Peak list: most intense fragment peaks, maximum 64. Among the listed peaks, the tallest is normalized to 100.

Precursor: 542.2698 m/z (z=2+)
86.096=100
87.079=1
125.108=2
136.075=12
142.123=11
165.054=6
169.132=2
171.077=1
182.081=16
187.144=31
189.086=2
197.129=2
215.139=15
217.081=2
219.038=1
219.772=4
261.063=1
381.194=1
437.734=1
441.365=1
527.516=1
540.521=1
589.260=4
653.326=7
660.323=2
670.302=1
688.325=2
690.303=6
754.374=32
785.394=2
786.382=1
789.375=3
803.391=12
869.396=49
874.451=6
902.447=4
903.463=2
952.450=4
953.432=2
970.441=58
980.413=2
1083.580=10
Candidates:
  ITDTTRDVY (confidence 0.99)
PTMs: none; Molecular formula: C46H74N12O18; Monoisotopic mass: 1082.5244 Da; Bond coverage: 6 of 8; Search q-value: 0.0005; Taxon: Homo sapiens; Neutral mass: 1082.525 Da
Fragment assignments: 182.081 y1, 653.326 y5, 754.374 y6, 869.396 y7, 970.441 y8, 215.139 b2, 803.391 b7, 902.447 b8, 952.450 y8-H2O, 953.432 y8-NH3, 197.129 b2-H2O, 785.394 b7-H2O, 187.144 a2, 189.086 int. TD-CO, 217.081 int. TD, 86.096 immonium L/I, 136.075 immonium Y

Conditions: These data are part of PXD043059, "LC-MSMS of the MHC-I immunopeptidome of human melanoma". The origin of the sample is Homo sapiens. Experimental condition: extract: MHC class I immunoprecipitated peptides. Digestion: none; peptides measured without protease treatment. Spectra were acquired on orbitrap.